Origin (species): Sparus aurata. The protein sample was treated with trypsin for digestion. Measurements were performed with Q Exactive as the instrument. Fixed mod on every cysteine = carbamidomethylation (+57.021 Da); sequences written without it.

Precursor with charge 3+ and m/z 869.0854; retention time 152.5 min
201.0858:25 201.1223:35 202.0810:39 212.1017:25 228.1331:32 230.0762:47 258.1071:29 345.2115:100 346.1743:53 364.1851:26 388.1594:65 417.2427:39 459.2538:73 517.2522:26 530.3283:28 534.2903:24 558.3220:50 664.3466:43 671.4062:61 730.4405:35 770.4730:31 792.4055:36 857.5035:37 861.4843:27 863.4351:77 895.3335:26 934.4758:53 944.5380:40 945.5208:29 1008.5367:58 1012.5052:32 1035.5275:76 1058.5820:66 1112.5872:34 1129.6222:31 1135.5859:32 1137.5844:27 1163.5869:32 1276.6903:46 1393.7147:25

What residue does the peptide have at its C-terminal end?
The residue is lysine (K).

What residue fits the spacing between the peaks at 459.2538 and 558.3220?
Observed 99.0682, residue mass 99.0684, matched to valine (V).

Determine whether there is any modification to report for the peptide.
Negative.

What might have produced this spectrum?
1. NSWMNDFFSTVFANSSVIVNPTK - 0.99

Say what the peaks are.
y3 +PTK	345.2115
y4 +N	459.2538
y5 +V	558.3220
y6 +I	671.4062
y7 +V	770.4730
y8 +S	857.5035
y9 +S	944.5380
y10 +N	1058.5820
y11 +A	1129.6222
y12 +F	1276.6903
b2 +NS	202.0810
b3 +W	388.1594
b7	895.3335
y11-NH3	1112.5872
int(TV)	201.1223
int(NP)	212.1017
int(ND)	230.0762

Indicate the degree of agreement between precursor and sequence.
Using the theoretical m/z of 869.0846, one obtains an error of +1.0 ppm.

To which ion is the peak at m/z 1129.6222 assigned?
m/z 1129.6222 represents y11, namely the last 11 residues (ANSSVIVNPTK), charge 1+.